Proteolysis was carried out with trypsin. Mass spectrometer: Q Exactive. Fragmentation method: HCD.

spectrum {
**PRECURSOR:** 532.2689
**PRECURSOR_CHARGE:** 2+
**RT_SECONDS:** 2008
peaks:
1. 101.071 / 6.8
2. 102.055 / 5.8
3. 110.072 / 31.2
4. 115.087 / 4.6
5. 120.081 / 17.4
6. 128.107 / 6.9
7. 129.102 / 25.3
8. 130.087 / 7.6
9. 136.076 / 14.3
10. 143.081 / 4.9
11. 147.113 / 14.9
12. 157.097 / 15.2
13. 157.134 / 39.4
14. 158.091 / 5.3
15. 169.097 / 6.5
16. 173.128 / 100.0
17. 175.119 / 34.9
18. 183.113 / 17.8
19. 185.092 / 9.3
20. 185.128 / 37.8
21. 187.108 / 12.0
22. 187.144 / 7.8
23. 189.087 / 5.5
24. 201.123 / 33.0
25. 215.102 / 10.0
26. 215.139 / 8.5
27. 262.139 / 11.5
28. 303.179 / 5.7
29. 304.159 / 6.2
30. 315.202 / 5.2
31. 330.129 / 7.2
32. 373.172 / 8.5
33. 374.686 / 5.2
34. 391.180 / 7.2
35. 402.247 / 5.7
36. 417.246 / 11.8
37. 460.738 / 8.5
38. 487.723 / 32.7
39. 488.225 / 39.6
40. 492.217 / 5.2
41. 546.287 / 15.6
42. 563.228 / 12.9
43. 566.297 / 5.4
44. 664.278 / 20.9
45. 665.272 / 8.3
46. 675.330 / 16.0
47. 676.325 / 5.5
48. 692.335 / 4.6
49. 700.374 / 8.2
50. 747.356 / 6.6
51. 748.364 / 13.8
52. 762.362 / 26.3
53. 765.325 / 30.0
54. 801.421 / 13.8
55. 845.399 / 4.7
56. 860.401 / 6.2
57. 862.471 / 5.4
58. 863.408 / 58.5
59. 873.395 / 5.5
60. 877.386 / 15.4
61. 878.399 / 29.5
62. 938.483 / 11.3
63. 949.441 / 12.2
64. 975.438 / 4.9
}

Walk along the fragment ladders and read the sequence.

Taking the precursor at m/z 532.2689 with its charge of 2+, we get a neutral mass of 1062.523 Da.

For the y series, read from the C-terminus and start from water plus a proton (19.018):
y1 175.119: +156.101 = R
y2 304.159: +129.040 = E
y3 417.246: +113.087 = L/I
y4 546.287: +129.041 = E
y5 675.330: +129.043 = E
y6 762.362: +87.032 = S
y7 863.408: +101.046 = T
Delta (MH+ - last y): 200.12 = possibly L/I + S, or T + V

Combined: <gap 200.12>TSEELER. These steps give only the mass of each gap. L = Leu or Ile.

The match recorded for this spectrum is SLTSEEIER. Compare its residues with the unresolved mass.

The gap of 200.12 is SL, calculated 200.116.
Total: 1062.519 Da calculated, 1062.523 Da from the precursor.

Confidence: 99%
Peak assignments: 175.119 -> y1+ | 304.159 -> y2+ | 417.246 -> y3+ | 546.287 -> y4+ | 675.330 -> y5+ | 762.362 -> y6+ | 863.408 -> y7+ | 201.123 -> b2+ | 158.091 -> y1-NH3+ | 373.172 -> y6-NH3++ | 845.399 -> y7-H2O+ | 183.113 -> b2-H2O+ | 173.128 -> a2+ | 102.055 -> immonium E
Likely co-fragmented peptide: LALTTGDEDK (2+), giving 147.113 -> y1+ | 185.128 -> b2+ | 262.139 -> y2+ | 391.180 -> y3+ | 563.228 -> y5+ | 664.278 -> y6+ | 765.325 -> y7+ | 949.441 -> y9+